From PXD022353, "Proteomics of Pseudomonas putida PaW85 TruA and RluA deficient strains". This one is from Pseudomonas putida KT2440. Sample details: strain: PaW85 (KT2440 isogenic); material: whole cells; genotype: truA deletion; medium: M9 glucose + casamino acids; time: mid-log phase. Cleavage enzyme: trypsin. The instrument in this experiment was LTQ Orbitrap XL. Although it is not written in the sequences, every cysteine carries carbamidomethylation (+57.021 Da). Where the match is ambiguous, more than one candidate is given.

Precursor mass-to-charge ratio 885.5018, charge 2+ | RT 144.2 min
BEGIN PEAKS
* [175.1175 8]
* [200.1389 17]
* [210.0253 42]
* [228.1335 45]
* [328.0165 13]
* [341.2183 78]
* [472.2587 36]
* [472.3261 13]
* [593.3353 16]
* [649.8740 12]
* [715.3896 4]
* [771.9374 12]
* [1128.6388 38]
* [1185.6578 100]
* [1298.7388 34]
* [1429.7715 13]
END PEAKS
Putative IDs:
1) NILMIGPTGVGKTEIAR - 0.90
Modifications: none | Elemental formula: C77H136N22O23S | Monoisotopic mass: 1768.9869 Da | Mass error: +1.2 ppm | Share of listed intensity explained: 86% | Bonds covered: 6 of 16 | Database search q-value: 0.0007 | Protein match: ATP-dependent protease ATPase subunit HslU (hslU, Q88D27) | Observed mass: 1768.989 Da | Order not shown by the fragments: N1-I2, P7-A16
Peaks accounted for: 175.1175 [y1], 1128.6388 [y11], 1185.6578 [y12], 593.3353 [y12^2+], 1298.7388 [y13], 649.8740 [y13^2+], 1429.7715 [y14], 715.3896 [y14^2+], 771.9374 [y15^2+], 228.1335 [b2], 341.2183 [b3], 472.2587 [b4], 200.1389 [a2]